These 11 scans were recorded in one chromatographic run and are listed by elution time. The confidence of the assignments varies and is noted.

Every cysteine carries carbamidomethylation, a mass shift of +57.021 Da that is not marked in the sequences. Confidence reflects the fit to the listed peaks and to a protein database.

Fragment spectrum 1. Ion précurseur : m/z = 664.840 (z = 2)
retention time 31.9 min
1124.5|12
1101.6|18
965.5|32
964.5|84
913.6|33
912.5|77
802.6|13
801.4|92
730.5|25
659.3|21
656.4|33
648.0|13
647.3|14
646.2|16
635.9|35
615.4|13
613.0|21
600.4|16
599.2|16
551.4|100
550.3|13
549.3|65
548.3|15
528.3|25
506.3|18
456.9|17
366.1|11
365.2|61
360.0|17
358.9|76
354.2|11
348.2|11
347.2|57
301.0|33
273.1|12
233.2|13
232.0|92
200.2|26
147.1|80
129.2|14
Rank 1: NLHYAALQAN[+0.9840]GR - 90%
PTMs: deamidation on N10; Elemental formula: C57H89N19O18; Calculated mass: 1327.6633 Da; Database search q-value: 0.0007; Source protein: 3-mercaptopyruvate sulfurtransferase (sseA, A0A2N9ARF7); Residues: 201-212; Protein's organism: Methylorubrum extorquens
Peak identities: y10^2 551.4, y8 801.4, y2 232.0, y9 964.5, b10^2 549.3, b3 365.2, y3 347.2, y9 isotope 965.5, a2 200.2, y7 730.5, b4 528.3, y6 659.3, y10 1101.6, b5 599.2, y8 isotope 802.6, b3 isotope 366.1

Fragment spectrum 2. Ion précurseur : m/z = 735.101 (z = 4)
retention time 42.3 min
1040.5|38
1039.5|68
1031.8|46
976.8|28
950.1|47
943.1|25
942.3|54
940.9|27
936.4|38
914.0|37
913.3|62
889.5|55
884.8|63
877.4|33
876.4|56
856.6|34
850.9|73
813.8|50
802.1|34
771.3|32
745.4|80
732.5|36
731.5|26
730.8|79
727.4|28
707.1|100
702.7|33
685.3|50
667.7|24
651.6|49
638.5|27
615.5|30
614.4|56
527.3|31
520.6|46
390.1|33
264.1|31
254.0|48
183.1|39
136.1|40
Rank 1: ISAVQKDEN[+0.9840]GADKQVNSIYMMSHSGAR - 45% / ISAVQKDENGADKQVN[+0.9840]SIYMMSHSGAR - 40% / ISAVQKDENGADKQ[+0.9840]VNSIYMMSHSGAR - 5%
Source protein: DNA-directed RNA polymerase subunit beta' (rpoC, A9W8N9); Residues: 711-737; Protein's organism: Methylorubrum extorquens
Peak identities (best match): y7 745.4, prec-H2O^4 730.8, y9 1039.5, y25^3 913.3, y6 614.4, y8 876.4, y24^3 889.5, y26^3 942.3, y18^3 651.6, b18^2 950.1, b19^2 1031.8, immonium Y 136.1, y9 isotope 1040.5, y23^3 856.6, y8 isotope 877.4, y4 390.1, y21^3 771.3, y5 527.3, y6 isotope 615.5, y18^2 976.8, b18-H2O^2 940.9

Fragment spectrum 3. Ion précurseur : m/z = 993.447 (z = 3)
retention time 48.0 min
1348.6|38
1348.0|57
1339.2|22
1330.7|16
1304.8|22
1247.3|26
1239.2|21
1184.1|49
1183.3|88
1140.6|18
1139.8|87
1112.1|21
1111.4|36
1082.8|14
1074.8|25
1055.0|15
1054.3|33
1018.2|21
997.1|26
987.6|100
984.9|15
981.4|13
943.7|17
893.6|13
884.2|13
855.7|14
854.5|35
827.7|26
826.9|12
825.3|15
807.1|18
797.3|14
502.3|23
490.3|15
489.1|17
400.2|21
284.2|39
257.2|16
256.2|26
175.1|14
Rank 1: PWSNQSGGGGGPWGRPGGGGGGNGGGPWGGGGGGK at M+1 - 60% / PWSNQSGGGGGPWGRPGGGGGGN[+0.9840]GGGPWGGGGGGK - 20%
Peak identities (best match): y30^2 1183.3, y29^2 1139.8, y33^2 1348.0, b2 284.2, y28^2 1111.4, y26^2 1054.3, a2 256.2, y24^2 997.1, y31^2 1247.3, b23^2 1018.2, y7 489.1, b31^2 1330.7, y27^2 1082.8, b8-NH3 797.3, y21^2 826.9

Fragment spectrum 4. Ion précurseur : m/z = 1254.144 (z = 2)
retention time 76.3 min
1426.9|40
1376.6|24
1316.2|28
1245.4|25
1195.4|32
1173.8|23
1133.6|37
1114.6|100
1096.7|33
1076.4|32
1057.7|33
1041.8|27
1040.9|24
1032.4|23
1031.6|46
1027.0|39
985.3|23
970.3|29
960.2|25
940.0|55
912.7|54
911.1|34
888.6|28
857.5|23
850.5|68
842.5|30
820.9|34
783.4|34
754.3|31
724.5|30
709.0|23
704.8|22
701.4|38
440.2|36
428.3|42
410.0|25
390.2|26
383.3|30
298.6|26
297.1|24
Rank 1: AGNPDVQANVDIVVGPGTEVIAGEGK at M+1 - 40%
Peak identities: y12 1114.6, b9-NH3 850.5, y21^2 1027.0, y17^2 820.9, y11 1057.7, y4 390.2

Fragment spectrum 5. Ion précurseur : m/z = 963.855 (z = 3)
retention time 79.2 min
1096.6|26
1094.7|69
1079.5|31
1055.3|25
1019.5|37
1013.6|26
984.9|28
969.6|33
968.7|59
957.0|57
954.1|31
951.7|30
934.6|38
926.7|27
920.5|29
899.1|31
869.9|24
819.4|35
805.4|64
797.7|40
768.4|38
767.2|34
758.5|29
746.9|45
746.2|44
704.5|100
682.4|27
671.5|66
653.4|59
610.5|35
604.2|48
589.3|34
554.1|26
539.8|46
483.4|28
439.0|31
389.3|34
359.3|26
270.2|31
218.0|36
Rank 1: unidentified

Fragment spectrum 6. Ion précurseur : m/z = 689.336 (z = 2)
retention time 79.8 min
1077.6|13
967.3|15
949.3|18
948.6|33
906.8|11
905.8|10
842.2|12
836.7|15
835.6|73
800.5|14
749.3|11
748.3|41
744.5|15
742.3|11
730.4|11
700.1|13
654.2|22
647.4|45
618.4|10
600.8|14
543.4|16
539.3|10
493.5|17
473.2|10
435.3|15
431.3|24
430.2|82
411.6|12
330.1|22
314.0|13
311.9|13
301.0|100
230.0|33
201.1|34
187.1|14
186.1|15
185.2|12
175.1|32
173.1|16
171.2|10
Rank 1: [+43.0058]-GEAELSTPDFIR - 85%
PTMs: carbamylation on the N-terminus; Elemental formula: C59H92N16O22; Calculated mass: 1376.6572 Da; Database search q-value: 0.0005; Source protein: Fe-S cluster assembly ATPase SufC (sufC, A0A1S1P444); Residues: 111-122; Protein's organism: Methylorubrum extorquens
Peak identities: b3 301.0, b4 430.2, y7 835.6, y5 647.4, y6 748.3, b2 230.0, y8 948.6, y1 175.1, b4 isotope 431.3, b5 543.4, y7 isotope 836.7, y3 435.3, y9 1077.6, y6-H2O 730.4, y6 isotope 749.3, y9^2 539.3

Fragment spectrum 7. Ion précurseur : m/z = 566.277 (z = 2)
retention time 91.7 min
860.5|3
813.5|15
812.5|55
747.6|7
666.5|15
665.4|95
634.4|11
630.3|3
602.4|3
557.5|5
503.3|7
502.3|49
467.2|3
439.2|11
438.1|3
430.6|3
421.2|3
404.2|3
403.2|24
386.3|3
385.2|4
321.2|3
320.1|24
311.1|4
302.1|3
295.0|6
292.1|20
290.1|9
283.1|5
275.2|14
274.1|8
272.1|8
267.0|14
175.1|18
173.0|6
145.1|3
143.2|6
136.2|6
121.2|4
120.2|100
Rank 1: N[+0.9840]GFFYVLDR - 99%
PTMs: deamidation on N1; Elemental formula: C54H74N12O15; Calculated mass: 1130.5397 Da; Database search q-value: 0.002
Peak identities: immonium F 120.2, y5 665.4, y6 812.5, y4 502.3, y3 403.2, b3 320.1, a3 292.1, y1 175.1, y5 isotope 666.5, y6 isotope 813.5, a4 439.2, y2 290.1, y2-H2O 272.1, y4 isotope 503.3, immonium Y 136.2, b2 173.0, y3-H2O 385.2, a2 145.1, y3 isotope 404.2, b4 467.2, b3-H2O 302.1, b5 630.3

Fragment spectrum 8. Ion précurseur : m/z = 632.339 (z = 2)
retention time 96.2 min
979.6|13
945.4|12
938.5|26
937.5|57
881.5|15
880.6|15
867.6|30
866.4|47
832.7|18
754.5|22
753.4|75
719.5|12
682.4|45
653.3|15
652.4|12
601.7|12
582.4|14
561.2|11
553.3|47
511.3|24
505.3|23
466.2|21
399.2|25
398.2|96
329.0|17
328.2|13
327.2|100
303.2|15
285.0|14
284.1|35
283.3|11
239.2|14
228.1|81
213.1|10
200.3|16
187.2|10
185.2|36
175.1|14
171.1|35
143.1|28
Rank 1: [+43.0058]-AIVALAESYQR - 85%
PTMs: carbamylation on the N-terminus; Elemental formula: C55H90N16O18; Calculated mass: 1262.6619 Da; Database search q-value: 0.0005
Peak identities: b3 327.2, b4 398.2, b2 228.1, y6 753.4, y8 937.5, y4 553.3, y7 866.4, y5 682.4, y7 isotope 867.6, y8 isotope 938.5, b4 isotope 399.2, b5 511.3, y6 isotope 754.5, y3 466.2, a2 200.3, y2 303.2, y1 175.1, b6 582.4

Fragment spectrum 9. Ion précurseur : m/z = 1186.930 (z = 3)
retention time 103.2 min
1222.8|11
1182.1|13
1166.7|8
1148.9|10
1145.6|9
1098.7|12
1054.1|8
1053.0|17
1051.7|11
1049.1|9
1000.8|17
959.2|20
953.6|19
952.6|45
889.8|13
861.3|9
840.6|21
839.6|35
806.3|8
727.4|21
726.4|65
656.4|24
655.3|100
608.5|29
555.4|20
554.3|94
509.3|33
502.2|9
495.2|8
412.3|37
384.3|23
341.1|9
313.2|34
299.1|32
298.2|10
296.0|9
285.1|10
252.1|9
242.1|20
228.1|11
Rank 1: AIGAVPVPTVMN[+0.9840]GGGFGPTGNDYYGNVLLATPQGPR - 60% / AIGAVPVPTVMNGGGFGPTGN[+0.9840]DYYGNVLLATPQGPR - 15% / AIGAVPVPTVMNGGGFGPTGNDYYGN[+0.9840]VLLATPQGPR - 10%
Peak identities (best match): y6 655.3, y5 554.3, y7 726.4, y9 952.6, b5 412.3, y8 839.6, b4 313.2, b6 509.3, b7 608.5, y6 isotope 656.4, a5 384.3, y8 isotope 840.6, y7 isotope 727.4, y5 isotope 555.4, b3 242.1, y9 isotope 953.6, y12 1222.8, y10 1051.7, b9 806.3

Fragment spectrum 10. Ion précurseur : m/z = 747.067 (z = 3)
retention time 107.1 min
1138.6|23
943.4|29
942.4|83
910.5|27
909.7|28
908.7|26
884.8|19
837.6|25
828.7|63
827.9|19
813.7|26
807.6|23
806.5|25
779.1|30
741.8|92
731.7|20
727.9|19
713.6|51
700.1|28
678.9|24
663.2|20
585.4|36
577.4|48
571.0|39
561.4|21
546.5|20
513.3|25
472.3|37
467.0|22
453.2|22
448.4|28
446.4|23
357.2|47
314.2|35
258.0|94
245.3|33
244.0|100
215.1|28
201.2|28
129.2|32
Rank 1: [+43.0058]-DVVDIVEACPRLDMILIPK - 60%
Peak identities: y2 244.0, b2 258.0, y12^2 713.6, y3 or b3 357.2, b10^2 571.0, b4 472.3, b5 585.4, y1-H2O 129.2, y4-NH3 453.2, y15^2 884.8, y14^2 827.9

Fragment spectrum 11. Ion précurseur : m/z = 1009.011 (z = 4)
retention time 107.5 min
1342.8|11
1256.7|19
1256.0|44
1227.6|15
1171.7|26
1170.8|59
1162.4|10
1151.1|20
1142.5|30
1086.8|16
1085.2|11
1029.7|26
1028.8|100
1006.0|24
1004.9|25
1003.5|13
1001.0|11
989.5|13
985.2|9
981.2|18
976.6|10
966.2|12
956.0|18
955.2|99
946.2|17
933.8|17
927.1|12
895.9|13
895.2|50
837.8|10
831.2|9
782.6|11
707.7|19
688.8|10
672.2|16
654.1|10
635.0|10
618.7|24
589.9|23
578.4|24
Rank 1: YIGAGLACLGM[+15.9949]AGASIGLGNLFGQFYAGALRN[+0.9840]PSAADSQR - 65% / YIGAGLACLGM[+15.9949]AGASIGLGN[+0.9840]LFGQFYAGALRNPSAADSQR - 10% / YIGAGLACLGM[+15.9949]AGASIGLGNLFGQFYAGALRNPSAADSQ[+0.9840]R - 5% / YIGAGLACLGM[+15.9949]AGASIGLGNLFGQFYAGALRNPSAADSQR at M+1 - 5%
Source protein: ATP synthase subunit c (atpE, A0A1S1P6E5); Residues: 8-47; Protein's organism: Methylorubrum extorquens
Peak identities (best match): y22^2 1170.8, y24^2 1256.0, y21^2 1142.5, y9 946.2, y23^2 1227.6, y17^2 927.1, b10 976.6, y8 831.2

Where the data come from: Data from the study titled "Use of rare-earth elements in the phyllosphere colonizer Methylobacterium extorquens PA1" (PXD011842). Sample species: Methylorubrum extorquens PA1. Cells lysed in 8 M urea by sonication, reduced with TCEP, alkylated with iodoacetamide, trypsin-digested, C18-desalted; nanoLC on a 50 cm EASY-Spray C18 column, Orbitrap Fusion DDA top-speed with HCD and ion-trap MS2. The sample: strain: PA1; material: bacterial cells. The proteins had been digested by trypsin. Recorded with HCD fragmentation (instrument: Orbitrap Fusion). The fragment scans are low resolution (about ±0.5 m/z).